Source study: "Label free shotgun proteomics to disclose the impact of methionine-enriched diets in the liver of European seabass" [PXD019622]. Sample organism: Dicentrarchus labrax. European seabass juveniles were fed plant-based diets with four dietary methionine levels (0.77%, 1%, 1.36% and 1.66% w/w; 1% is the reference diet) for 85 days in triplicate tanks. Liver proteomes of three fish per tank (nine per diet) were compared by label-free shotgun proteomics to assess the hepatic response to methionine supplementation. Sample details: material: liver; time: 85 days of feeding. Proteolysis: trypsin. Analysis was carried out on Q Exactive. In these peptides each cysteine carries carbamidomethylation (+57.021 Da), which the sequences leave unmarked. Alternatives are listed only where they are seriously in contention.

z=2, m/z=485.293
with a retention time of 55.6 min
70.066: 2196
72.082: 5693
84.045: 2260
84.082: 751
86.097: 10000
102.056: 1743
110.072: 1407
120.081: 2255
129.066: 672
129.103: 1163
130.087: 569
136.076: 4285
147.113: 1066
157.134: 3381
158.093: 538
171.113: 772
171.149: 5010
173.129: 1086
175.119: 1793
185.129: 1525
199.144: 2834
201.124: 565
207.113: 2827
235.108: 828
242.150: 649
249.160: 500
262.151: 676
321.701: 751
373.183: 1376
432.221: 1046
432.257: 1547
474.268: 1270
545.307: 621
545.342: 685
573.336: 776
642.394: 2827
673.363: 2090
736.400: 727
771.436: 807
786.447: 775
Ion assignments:
175.119,y1
262.151,y2
432.257,y4
545.342,y5
642.394,y6
321.701,y6++
771.436,y7
199.144,b2
158.093,y1-NH3
171.149,a2
171.113,int(LG)
173.129,int(LS-CO)
201.124,int(LS)
70.066,imm. P
72.082,imm. V
84.045,imm. E-H2O
86.097,imm. L/I
102.056,imm. E
Peptide: VVEPLGLSR
P(correct): 90%
Modified residues: none | Molecular formula: C43H76N12O13 | Share of listed intensity explained: 58% | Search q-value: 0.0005 | Organism: Dicentrarchus labrax | Neutral mass: 968.571 Da | Residues whose order the peaks leave open: G6-L7